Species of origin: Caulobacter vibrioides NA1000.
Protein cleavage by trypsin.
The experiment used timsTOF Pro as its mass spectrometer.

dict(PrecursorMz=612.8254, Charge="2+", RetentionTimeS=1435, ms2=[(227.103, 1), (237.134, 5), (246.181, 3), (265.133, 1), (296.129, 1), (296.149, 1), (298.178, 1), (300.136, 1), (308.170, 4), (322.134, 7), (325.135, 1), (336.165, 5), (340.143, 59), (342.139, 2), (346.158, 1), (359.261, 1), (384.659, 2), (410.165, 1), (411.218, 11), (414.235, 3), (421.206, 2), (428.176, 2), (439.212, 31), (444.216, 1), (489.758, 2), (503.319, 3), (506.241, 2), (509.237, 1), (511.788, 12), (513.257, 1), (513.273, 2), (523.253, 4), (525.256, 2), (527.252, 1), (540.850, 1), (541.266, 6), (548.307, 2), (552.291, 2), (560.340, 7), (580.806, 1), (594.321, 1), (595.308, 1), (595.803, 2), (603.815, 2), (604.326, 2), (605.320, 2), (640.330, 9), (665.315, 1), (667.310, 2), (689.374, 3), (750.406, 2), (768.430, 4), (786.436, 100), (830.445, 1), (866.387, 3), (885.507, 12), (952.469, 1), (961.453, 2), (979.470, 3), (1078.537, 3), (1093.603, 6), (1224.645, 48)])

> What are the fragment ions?
y8 = 786.436, b3 = 340.143, prec = 1224.645, b4 = 439.212, y10²⁺ = 511.788, y9 = 885.507, a4 = 411.218, b3-H2O = 322.134, y6 = 560.340, int. PEGGSL = 541.266, y11 = 1093.603, int. HV = 237.134, int. AHV = 308.170, y8-H2O = 768.430, b10 = 979.470, b11 = 1078.537, b9 = 866.387, y5 = 503.319, y2 = 246.181, prec-H2O²⁺ = 603.815, int. PEGGS = 428.176, b10-H2O = 961.453, b4-H2O = 421.206, b6 = 665.315, y3 = 359.261, int. PE = 227.103

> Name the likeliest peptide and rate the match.
MAHVPEGGSLVK (confidence 99%)

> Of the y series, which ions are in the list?
y2, y3, y5, y6, y8, y9, y10 and y11.

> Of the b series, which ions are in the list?
b3, b4, b6, b9, b10 and b11.